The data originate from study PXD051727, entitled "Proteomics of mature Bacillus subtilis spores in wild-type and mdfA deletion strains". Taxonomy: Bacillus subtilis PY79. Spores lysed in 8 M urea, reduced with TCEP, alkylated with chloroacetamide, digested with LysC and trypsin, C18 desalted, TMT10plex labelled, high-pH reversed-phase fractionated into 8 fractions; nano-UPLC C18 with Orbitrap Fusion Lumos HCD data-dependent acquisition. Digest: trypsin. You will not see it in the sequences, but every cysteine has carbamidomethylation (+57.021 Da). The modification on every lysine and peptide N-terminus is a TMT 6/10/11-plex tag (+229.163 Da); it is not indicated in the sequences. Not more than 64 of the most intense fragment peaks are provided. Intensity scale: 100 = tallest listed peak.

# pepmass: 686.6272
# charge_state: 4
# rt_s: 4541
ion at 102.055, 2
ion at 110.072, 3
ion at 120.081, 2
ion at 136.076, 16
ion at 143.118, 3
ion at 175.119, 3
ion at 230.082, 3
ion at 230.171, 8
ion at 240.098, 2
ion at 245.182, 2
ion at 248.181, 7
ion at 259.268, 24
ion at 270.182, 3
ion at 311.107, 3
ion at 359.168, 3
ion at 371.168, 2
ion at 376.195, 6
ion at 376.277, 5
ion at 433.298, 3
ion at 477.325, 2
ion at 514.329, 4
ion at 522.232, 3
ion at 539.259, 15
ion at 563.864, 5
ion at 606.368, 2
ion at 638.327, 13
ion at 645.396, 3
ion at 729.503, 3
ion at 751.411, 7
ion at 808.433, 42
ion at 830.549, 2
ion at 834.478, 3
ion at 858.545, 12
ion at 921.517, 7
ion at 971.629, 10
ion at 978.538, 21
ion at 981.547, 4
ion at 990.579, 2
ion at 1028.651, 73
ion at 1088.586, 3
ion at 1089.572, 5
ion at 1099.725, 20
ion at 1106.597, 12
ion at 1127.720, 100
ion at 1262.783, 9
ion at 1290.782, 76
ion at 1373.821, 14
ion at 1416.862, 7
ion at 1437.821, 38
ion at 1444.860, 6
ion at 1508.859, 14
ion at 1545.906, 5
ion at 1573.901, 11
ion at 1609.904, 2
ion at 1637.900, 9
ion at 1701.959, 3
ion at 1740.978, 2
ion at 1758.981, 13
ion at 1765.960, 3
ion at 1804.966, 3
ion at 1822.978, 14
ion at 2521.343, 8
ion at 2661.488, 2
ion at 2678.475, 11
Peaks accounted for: 102.055 is imm. E, 136.076 is imm. Y, 175.119 is y_1, 230.171 is whole tag, 270.182 is int. LGV, 311.107 is int. YM(+15.99), 359.168 is y_4-NH3, 376.195 is y_4, 522.232 is y_5-NH3, 539.259 is y_5, 638.327 is y_6, 729.503 is b_3, 751.411 is y_7, 808.433 is y_8, 830.549 is a_4, 858.545 is b_4, 921.517 is y_9, 971.629 is b_5, 978.538 is y_10, 1028.651 is b_6, 1088.586 is y_11-H2O, 1089.572 is y_11-NH3, 1099.725 is a_7, 1106.597 is y_11, 1127.720 is b_7, 1262.783 is a_8, 1290.782 is b_8, 1373.821 is b_9-CH4SO, 1437.821 is b_9, 1444.860 is b_10-CH4SO, 1508.859 is b_10, 1573.901 is b_11-CH4SO, 1609.904 is a_11, 1637.900 is b_11, 1701.959 is b_12-CH4SO, 1758.981 is b_13-CH4SO, 1765.960 is b_12, 1804.966 is b_13-H2O, 1822.978 is b_13
Peptide call: KAAELGVYM(+15.99)AEQGIGLVYGGSR [secure, 99%]
Mods: oxidation on M9; Formula: C116[13C]8H201N29[15N]2O36S; Calculated mass: 2742.4780 Da; Precursor mass error: +0.6 ppm; Intensity explained: 84%; Cleavages seen: 17 of 21; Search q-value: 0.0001; Order not fixed by the main ion series: K1-A3, G19-S21